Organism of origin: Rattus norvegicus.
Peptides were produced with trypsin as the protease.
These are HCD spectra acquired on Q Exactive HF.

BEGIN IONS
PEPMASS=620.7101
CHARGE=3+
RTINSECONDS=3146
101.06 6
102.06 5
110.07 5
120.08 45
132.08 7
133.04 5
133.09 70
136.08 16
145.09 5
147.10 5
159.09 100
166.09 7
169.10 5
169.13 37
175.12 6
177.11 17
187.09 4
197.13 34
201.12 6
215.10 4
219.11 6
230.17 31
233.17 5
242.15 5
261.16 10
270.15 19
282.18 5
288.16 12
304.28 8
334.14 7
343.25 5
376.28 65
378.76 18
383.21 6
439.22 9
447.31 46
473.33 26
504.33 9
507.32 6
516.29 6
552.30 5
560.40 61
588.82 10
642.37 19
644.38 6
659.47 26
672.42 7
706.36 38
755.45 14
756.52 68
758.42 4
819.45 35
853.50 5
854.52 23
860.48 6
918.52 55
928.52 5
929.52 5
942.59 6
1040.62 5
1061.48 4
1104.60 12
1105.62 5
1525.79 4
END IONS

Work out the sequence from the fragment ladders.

Precursor record: m/z 620.7101 | charge 3+ | neutral mass 1859.108 Da.

y series from the C-terminal end, starting value H2O + H+ (19.018):
y1 376.28: +357.26 = K(+229.16)
y2 447.31: +71.03 = A
y3 560.40: +113.09 = L/I
y4 659.47: +99.07 = V
y5 756.52: +97.05 = P
y6 942.59: +186.07 = W
Step from the last y ion to MH+: 917.53 = an unread stretch

The b ladder begins at 1.007 (a proton) and is read from the N-terminus:
b ion 706.36: +705.35 = an unread stretch
b ion 819.45: +113.09 = L/I
b ion 918.52: +99.07 = V
b ion 1104.60: +186.08 = W

These steps get as far as [705.35]LVWPVLAK(tmt), leaving the gaps open. Each L may be isoleucine.

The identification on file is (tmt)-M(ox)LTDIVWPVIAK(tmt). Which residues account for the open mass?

Gap 705.35 -> (tmt)-M(ox)LTD (705.357)
The whole peptide comes to 1859.100 Da, against 1859.108 measured.

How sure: 99%
Assigned peaks:
| m/z | ion |
|---|---|
| 159.09 | imm. W |
| 169.13 | int. PV-CO |
| 197.13 | int. PV |
| 230.17 | whole tag |
| 376.28 | y_1 |
| 378.76 | y_5^2 |
| 383.21 | int. VWP |
| 447.31 | y_2 |
| 560.40 | y_3 |
| 642.37 | b_4-CH4SO |
| 659.47 | y_4 |
| 706.36 | b_4 |
| 755.45 | b_5-CH4SO |
| 756.52 | y_5 |
| 819.45 | b_5 |
| 854.52 | b_6-CH4SO |
| 918.52 | b_6 |
| 942.59 | y_6 |
| 1104.60 | b_7 |